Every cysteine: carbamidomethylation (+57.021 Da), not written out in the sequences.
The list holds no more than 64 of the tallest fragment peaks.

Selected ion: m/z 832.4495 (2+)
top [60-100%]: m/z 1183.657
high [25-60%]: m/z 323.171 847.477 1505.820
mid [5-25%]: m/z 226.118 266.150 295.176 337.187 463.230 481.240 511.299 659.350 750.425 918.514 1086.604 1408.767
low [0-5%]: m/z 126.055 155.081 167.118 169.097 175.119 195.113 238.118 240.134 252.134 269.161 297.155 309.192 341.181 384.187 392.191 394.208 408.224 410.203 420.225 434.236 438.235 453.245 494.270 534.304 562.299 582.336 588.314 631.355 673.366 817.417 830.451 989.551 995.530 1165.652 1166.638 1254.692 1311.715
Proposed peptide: ASPPGAPPAAPPAAPPAAR
Assignment confidence: 99%
Molecular formula: C75H118N22O21
Theoretical neutral mass: 1662.8842 Da
Mass error: +0.2 ppm
Bonds covered: 13 of 18
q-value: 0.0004
Precursor neutral mass: 1662.884 Da
Fragment annotation:
y13+	1183.657
y9+	847.477
y17+	1505.820
PPGA internal	323.171
APPA internal	337.187
y12+	1086.604
y16+	1408.767
b6+	481.240
y5+	511.299
b6-H2O+	463.230
y10+	918.514
y8+	750.425
APP internal	266.150
PGA internal	226.118
PPG internal	252.134
y11+	989.551
a6+	453.245
y1+	175.119
y5-NH3+	494.270
y15+	1311.715
PP internal	195.113
PAA internal	240.134
AP internal	169.097
PPAAP internal	434.236
b5-H2O+	392.191
y9-NH3+	830.451
y13-NH3+	1166.638
b3-H2O+	238.118
PP-CO internal	167.118
PPGAP internal	420.225
y14+	1254.692
b10+	817.417
y6+	582.336
PG internal	155.081
b5+	410.203

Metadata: Organisms in this study: Spodoptera frugiperda and Trichoplusia ni. Conditions of this sample: strain: Sf21; material: cells; extract: tryptic peptides, high pH reversed-phase prefractionated; method: MaxQuant Andromeda peak list, HCD FTMS. Proteolysis: trypsin. Fragment peaks have been charge-reduced to 1+ wherever their charge could be determined.